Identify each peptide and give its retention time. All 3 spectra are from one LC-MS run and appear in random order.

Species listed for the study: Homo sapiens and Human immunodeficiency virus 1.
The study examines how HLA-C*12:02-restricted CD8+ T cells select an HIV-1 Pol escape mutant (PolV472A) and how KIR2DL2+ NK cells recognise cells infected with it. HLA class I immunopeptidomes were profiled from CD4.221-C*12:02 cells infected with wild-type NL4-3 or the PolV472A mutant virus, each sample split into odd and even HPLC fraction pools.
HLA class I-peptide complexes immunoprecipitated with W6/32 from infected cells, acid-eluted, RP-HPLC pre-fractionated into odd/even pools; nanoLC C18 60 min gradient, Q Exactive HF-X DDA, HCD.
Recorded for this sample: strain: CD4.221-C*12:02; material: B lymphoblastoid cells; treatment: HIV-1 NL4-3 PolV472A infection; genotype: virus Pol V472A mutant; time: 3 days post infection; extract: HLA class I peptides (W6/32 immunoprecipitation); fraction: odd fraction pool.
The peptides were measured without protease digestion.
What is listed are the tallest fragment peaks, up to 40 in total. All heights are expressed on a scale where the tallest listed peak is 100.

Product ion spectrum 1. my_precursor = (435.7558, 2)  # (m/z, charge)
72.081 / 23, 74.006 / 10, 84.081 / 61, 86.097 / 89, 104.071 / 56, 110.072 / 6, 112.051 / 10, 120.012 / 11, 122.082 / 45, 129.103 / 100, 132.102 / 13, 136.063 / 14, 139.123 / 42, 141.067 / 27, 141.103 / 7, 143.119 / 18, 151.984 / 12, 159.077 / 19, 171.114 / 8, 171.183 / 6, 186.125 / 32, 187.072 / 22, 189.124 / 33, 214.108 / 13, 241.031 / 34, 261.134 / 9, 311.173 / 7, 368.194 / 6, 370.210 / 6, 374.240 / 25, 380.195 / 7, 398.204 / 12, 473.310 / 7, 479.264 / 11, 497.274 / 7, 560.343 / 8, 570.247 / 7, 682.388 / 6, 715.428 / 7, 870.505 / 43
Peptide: [Gln->pyro-Glu]-QAKSVGKGL - very strong
Peaks accounted for: 86.097 is Imm-L/I, 84.081 is Imm-K-NH3, 870.505 is p, 189.124 is y2, 374.240 is y4, 72.081 is Imm-V, 132.102 is y1, 398.204 is b4, 479.264 is b5-H2O, 560.343 is y6, 171.114 is y2-H2O, 311.173 is b3, 497.274 is b5, 380.195 is b4-H2O, 473.310 is y5, 682.388 is b7, 370.210 is b8++
Eluted at 34.6 min

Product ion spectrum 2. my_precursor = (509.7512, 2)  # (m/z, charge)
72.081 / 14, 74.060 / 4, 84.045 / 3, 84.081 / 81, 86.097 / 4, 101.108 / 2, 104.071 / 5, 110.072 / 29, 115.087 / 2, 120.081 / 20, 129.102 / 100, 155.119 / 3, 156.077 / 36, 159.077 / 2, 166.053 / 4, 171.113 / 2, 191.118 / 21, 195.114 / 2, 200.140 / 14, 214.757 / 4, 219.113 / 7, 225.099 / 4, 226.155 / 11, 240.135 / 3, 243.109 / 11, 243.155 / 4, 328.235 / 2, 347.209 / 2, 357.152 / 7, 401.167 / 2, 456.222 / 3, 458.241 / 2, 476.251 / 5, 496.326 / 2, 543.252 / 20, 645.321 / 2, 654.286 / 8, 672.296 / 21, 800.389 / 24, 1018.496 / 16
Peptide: FAKESVNSH - very strong
Peaks accounted for: 84.081 is Imm-K-NH3, 156.077 is y1, 110.072 is Imm-H, 800.389 is y7, 191.118 is a2, 672.296 is y6, 120.081 is Imm-F, 543.252 is y5, 1018.496 is p, 200.140 is internal-AK, 72.081 is Imm-V, 243.109 is y2, 654.286 is y6-H2O, 357.152 is y3, 219.113 is b2, 476.251 is b4, 225.099 is y2-H2O, 84.045 is Imm-E-H2O, 456.222 is y4, 347.209 is b3, 101.108 is Imm-K, 458.241 is b4-H2O, 645.321 is b6-NH3
Eluted at 25.8 min

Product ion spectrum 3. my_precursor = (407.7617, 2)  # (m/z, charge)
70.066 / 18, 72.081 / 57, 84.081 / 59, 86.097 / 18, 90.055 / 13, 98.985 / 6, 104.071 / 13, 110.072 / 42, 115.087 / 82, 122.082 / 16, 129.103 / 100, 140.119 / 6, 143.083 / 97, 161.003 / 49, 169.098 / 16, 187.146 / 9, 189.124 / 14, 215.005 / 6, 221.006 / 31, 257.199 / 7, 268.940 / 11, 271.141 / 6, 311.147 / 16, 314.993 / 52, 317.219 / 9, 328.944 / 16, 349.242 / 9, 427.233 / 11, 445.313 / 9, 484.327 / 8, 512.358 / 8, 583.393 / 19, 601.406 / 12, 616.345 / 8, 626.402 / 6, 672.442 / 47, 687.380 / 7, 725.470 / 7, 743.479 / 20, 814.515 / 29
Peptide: AAAGVKKVA - very strong
Peaks accounted for: 143.083 is b2, 115.087 is a2, 84.081 is Imm-K-NH3, 72.081 is Imm-V, 672.442 is y7, 814.515 is p, 743.479 is y8, 189.124 is y2, 90.055 is y1, 601.406 is y6, 317.219 is y3, 445.313 is y4, 725.470 is b8, 626.402 is b7, 271.141 is b4
Eluted at 20.4 min